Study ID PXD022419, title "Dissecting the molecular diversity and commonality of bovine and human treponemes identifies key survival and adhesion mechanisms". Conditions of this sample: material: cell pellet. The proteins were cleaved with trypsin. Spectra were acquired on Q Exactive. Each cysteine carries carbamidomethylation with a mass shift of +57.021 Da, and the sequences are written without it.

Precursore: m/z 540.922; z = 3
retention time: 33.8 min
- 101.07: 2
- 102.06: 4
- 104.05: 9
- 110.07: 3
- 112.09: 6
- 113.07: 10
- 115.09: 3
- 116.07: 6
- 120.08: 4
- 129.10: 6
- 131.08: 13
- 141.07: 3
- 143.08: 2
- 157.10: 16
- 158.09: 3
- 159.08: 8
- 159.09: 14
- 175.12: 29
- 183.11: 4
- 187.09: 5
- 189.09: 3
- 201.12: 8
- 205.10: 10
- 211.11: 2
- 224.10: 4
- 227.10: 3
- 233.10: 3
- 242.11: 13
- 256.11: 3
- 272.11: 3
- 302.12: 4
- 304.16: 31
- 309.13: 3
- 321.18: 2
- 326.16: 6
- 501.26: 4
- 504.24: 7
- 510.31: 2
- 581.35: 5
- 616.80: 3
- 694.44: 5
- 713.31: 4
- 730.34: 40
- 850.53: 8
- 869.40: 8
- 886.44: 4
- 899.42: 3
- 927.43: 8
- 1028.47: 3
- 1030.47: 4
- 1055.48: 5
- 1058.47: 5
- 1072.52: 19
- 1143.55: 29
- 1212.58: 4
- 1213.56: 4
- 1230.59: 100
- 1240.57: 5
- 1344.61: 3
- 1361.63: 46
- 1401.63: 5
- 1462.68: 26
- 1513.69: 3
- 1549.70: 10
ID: ASTMSAWRPEAEER - high
Chemical formula: C67H105N21O24S | Calculated mass: 1619.7362 Da | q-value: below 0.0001 | Protein: Trigger factor (tig, A0AAE6M8H5) | Observed mass: 1619.744 Da
Ion assignments:
y1 175.12
y2 304.16
y4 504.24
y6 730.34
y7 886.44
y8 1072.52
y9 1143.55
y10 1230.59
y11 1361.63
y12 1462.68
y13 1549.70
b2 159.08
y1-NH3 158.09
y6-NH3 713.31
y8-NH3 1055.48
y10-H2O 1212.58
y10-NH3 1213.56
y11-NH3 1344.61
b2-H2O 141.07
b3-H2O 242.11
a2 131.08
int. ST 189.09
int. TM-CO 205.10
int. PE 227.10
int. TM 233.10
int. SAWR 501.26
imm E 102.06
imm M 104.05
imm R-NH3 112.09
imm W 159.09
Another precursor seems to contribute: EVGVIAHVVR/2 at m/z 539.82, with y4 510.31, y5 581.35, y6 694.44, y8 850.53